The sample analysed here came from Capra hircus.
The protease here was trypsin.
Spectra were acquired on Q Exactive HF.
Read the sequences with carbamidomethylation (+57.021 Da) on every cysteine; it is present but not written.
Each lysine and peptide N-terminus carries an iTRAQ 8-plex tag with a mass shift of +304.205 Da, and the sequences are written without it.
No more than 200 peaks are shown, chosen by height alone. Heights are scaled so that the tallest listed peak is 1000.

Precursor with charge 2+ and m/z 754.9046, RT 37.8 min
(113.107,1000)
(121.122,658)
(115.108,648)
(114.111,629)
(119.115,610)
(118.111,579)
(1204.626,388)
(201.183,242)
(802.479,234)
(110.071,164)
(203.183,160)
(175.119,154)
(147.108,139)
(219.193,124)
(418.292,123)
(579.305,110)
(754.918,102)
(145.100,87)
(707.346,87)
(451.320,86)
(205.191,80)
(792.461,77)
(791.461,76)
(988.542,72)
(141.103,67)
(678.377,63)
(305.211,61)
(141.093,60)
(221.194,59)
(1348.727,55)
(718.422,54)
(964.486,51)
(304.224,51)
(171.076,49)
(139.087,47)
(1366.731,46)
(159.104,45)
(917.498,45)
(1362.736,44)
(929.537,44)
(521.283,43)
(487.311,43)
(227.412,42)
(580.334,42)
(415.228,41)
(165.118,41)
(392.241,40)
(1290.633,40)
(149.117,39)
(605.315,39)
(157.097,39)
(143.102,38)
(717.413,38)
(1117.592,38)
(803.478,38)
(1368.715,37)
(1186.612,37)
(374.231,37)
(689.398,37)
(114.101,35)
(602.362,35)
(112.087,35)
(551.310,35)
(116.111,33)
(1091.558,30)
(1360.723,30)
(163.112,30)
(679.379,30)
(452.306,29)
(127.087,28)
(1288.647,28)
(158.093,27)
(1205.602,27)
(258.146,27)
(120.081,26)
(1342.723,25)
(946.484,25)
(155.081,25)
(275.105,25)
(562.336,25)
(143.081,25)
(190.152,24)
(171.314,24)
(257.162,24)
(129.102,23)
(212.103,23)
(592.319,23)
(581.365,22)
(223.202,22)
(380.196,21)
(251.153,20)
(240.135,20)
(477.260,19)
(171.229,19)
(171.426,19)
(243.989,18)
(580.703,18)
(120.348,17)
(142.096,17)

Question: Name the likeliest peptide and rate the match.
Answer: SEADLSGITGVR 90%

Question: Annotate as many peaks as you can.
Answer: 175.119 -> y1; 602.362 -> y6; 689.398 -> y7; 802.479 -> y8; 917.498 -> y9; 988.542 -> y10; 1117.592 -> y11; 392.241 -> b1; 521.283 -> b2; 592.319 -> b3; 707.346 -> b4; 964.486 -> b7; 158.093 -> y1-NH3; 257.162 -> y2-NH3; 415.228 -> y4-NH3; 946.484 -> b7-H2O; 754.918 -> parent^2+; 240.135 -> int LSG-H2O; 258.146 -> int LSG; 112.087 -> immonium R-NH3; 305.211 -> whole tag; 113.107 -> tag reporter; 114.111 -> tag reporter; 115.108 -> tag reporter; 116.111 -> tag reporter; 118.111 -> tag reporter; 119.115 -> tag reporter; 121.122 -> tag reporter; 803.478 -> y8 13C